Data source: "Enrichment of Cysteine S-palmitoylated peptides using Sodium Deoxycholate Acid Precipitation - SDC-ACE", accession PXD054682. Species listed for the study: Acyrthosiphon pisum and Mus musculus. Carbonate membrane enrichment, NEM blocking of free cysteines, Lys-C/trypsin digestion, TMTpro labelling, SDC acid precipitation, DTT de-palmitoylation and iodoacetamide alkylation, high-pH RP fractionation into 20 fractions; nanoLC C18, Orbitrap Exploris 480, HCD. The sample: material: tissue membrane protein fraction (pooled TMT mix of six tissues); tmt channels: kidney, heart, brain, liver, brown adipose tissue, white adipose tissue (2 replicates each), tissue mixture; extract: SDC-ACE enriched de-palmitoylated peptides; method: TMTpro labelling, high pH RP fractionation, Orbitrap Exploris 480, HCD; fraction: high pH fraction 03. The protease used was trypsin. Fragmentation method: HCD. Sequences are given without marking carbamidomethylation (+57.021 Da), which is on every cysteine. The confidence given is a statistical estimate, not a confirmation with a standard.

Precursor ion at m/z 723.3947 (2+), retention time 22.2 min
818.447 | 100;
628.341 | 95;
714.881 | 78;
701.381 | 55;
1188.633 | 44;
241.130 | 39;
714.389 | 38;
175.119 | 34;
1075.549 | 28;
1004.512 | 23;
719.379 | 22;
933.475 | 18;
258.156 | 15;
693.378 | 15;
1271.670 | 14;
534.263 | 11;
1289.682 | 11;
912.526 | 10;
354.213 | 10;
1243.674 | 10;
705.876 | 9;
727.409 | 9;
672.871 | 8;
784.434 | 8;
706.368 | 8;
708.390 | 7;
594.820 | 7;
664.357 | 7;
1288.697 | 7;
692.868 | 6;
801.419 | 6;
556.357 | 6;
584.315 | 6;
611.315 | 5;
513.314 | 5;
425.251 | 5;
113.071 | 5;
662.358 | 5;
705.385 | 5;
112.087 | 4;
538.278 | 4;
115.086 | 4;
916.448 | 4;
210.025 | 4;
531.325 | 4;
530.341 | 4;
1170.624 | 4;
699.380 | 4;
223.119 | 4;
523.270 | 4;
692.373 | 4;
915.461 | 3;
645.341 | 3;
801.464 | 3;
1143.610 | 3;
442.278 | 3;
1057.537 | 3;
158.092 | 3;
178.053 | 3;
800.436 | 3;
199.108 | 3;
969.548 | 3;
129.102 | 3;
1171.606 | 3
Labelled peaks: 175.119 -> y1, 534.263 -> y5, 662.358 -> y6, 719.379 -> y7, 818.447 -> y8, 933.475 -> y9, 1004.512 -> y10, 1075.549 -> y11, 538.278 -> y11^2, 1188.633 -> y12, 594.820 -> y12^2, 672.871 -> y13^2, 258.156 -> b2, 442.278 -> b4, 513.314 -> b5, 628.341 -> b6, 727.409 -> b7, 784.434 -> b8, 912.526 -> b9, 969.548 -> b10, 1143.610 -> b12, 1271.670 -> b13, 158.092 -> y1-17, 800.436 -> y8-18, 801.419 -> y8-17, 915.461 -> y9-18, 916.448 -> y9-17, 1057.537 -> y11-18, 1170.624 -> y12-18, 1171.606 -> y12-17, 664.357 -> y13-17^2, 241.130 -> b2-17, 354.213 -> b3-17, 425.251 -> b4-17, 611.315 -> b6-17, 1243.674 -> a13, 714.389 -> precursor-18^2, 714.881 -> precursor-17^2, 112.087 -> immonium R-17
Sequence: TRLAADVGKGSSQR
Est. probability: 0.99
Modified residues: none
Elemental formula: C58H104N22O21
Mass error: +0.1 ppm
Matched intensity: 79%
Bond coverage: 12 of 13
Residues the ladder does not order: none